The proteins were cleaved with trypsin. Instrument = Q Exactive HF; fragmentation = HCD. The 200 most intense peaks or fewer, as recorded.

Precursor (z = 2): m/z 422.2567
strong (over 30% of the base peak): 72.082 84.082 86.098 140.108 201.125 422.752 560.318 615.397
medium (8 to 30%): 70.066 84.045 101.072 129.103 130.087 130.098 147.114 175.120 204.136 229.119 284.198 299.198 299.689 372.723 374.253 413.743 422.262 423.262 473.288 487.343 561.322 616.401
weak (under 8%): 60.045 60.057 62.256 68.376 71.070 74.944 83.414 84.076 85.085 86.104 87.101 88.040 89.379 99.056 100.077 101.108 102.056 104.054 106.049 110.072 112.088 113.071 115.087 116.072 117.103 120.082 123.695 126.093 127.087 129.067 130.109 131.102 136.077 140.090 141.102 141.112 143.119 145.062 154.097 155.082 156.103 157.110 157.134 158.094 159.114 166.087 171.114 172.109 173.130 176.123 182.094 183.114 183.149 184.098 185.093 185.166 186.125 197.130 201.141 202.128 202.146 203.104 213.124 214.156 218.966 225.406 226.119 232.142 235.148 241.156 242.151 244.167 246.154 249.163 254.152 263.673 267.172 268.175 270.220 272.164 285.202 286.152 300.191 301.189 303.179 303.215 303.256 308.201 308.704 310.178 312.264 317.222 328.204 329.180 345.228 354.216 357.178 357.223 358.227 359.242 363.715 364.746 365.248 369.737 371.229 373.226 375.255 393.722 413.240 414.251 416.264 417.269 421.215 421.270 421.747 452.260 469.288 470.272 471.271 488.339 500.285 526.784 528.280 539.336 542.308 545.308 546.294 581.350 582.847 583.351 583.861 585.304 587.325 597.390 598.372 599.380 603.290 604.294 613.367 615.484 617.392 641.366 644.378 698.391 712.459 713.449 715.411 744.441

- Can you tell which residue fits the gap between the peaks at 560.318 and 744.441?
  The spacing comes out at 184.123. That corresponds to lysine (K) with propionylation, residue mass 184.121.

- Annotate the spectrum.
  175.120 (y_1 +R) | 232.142 (y_2 +G) | 345.228 (y_3 +I) | 416.264 (y_4 +A) | 473.288 (y_5 +G) | 560.318 (y_6 +S) | 744.441 (y_7 +K(prop)) | 372.723 (y_7^2) | 284.198 (b_2 +VK(prop)) | 371.229 (b_3 +S) | 157.110 (y_1-H2O) | 158.094 (y_1-NH3) | 542.308 (y_6-H2O) | 363.715 (y_7-H2O^2) | 267.172 (b_2-NH3) | 413.743 (prec-NH3^2) | 242.151 (int. GAI) | 60.045 (imm S) | 72.082 (imm V) | 86.098 (imm L/I) | 112.088 (imm R-NH3) | 87.101 (imm L/I+i) | 176.123 (y_1+i) | 268.175 (b_2-NH3+i) | 285.202 (b_2+i) | 373.226 (y_7^2+i) | 417.269 (y_4+i) | 561.322 (y_6+i)

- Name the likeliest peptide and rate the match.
  VK(prop)SGAIGR
Probability: 0.90

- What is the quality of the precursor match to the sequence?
  m/z (calc) = 422.2560; error = +1.7 ppm.